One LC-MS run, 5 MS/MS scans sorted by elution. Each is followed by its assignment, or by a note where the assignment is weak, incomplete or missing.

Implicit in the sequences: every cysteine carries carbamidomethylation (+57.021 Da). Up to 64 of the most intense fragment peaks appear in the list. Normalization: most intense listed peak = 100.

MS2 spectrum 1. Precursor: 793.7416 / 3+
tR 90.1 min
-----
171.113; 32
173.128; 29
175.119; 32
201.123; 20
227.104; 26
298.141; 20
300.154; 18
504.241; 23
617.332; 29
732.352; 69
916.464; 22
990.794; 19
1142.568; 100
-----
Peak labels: 175.119 [y1], 504.241 [y4], 732.352 [y6], 1142.568 [y10], 171.113 [b2], 300.154 [b3], 227.104 [int. PE], 298.141 [int. PEA]
Rank 1: GIEAAGYTILGTSPEAIDLAEER selected as M+3 (90%)

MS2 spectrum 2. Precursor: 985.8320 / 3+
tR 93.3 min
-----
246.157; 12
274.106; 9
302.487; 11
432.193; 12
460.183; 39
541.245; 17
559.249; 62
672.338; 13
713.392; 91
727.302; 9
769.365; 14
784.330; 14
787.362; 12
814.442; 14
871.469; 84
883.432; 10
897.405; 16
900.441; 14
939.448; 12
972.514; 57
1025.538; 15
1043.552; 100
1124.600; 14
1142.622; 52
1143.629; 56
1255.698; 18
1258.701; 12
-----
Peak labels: 246.157 [y2], 713.392 [y6], 814.442 [y7], 871.469 [y8], 972.514 [y9], 1043.552 [y10], 274.106 [b3], 460.183 [b4], 559.249 [b5], 672.338 [b6], 787.362 [b7], 900.441 [b8], 1025.538 [y10-H2O], 541.245 [b5-H2O], 769.365 [b7-H2O], 939.448 [b9-H2O]
Rank 1: SADWVIDLGPEGGSGGGQIIATGTPEQIAR selected as M+3 (45%); SADWVIDLGPEGGSGGGQILATGTPEQIAR selected as M+3 (45%)
Mass alone cannot separate the I and L versions.

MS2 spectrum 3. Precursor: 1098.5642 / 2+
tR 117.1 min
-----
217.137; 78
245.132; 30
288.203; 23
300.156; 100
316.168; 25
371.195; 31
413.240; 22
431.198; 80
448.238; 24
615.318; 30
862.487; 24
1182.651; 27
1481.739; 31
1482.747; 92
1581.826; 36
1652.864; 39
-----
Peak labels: 448.238 [y4], 862.487 [y8], 1482.747 [y14], 1581.826 [y15], 1652.864 [y16], 245.132 [b2], 316.168 [b3], 431.198 [b4], 615.318 [b6], 217.137 [a2], 300.156 [int. LAD], 371.195 [int. ADLA], 413.240 [int. LADL]
Rank 1: MLADLAVN(+0.98)DAATFTTLVETAK (75%); MLADLAVNDAATFTTLVETAK selected as M+1 (5%)
Either deamidation, or the instrument picked a heavier isotope.

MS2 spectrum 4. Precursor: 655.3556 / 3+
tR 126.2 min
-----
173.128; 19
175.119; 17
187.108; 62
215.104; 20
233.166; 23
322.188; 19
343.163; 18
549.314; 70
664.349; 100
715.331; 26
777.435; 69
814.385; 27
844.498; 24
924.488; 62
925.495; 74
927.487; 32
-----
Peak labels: 175.119 [y1], 322.188 [y2], 549.314 [y4], 664.349 [y5], 777.435 [y6], 924.488 [y7], 215.104 [b2], 343.163 [b3], 715.331 [b6], 814.385 [b7], 927.487 [b8], 187.108 [a2]
Rank 1: DVQKQ(+0.98)DVLLFIDNIFR (75%); DVQ(+0.98)KQDVLLFIDNIFR (15%)
The fragments leave the site open.

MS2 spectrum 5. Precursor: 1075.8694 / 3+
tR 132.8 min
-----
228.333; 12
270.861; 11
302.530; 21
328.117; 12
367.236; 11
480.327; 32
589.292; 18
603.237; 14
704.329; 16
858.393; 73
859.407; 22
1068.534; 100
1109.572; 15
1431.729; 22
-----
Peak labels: 589.292 [y5], 704.329 [y6], 858.393 [y8], 1068.534 [y10], 480.327 [b5], 328.117 [int. DPD], 367.236 [int. GIPV]
Rank 1: LGIPVIGILDTNADPDDFQYPIPGN(+0.98)DDAIR (60%)

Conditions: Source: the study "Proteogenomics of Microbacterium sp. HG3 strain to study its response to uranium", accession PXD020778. Material from Microbacterium sp. was analysed. Recorded for this sample: strain: HG3. The peptides result from digestion with trypsin. Instrument = Q Exactive HF.